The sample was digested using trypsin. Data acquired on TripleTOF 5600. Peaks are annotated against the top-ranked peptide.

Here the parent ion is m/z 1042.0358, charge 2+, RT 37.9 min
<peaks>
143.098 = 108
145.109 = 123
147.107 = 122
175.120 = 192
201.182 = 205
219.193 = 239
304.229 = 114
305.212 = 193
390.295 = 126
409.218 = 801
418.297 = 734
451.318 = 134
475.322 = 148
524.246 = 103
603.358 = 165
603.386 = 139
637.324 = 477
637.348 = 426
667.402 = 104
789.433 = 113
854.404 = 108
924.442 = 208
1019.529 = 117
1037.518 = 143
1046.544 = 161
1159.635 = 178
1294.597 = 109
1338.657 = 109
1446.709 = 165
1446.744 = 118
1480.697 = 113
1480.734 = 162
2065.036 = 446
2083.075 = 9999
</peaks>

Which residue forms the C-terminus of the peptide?
It is arginine (R).

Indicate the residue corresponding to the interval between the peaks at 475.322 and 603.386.
Subtraction gives 128.064, which matches the residue mass of glutamine (Q) (128.059).

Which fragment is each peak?
  2083.075 prec
  409.218 y3
  418.297 b1
  637.324 y5
  924.442 y8
  305.212 cleaved tag
  175.120 y1
  1159.635 b8
  1046.544 b7
  475.322 b2
  1037.518 y9
  603.386 b3
  390.295 a1
  1446.744 b11
  1019.529 y9-H2O
  789.433 b5
  1480.697 y13
  524.246 y4

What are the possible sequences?
[iTRAQ8plex]-LGQGEQELATDLDFSR
ID confidence: 99%

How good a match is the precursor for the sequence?
Error +1.6 ppm vs. calculated m/z 1042.0341.

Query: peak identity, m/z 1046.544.
The peak at m/z 1046.544 is b7: the first 7 residues (LGQGEQE), charge 1+.

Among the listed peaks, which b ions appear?
b1, b2, b3, b5, b7, b8 and b11.

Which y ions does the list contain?
y1, y3, y4, y5, y8, y9 and y13.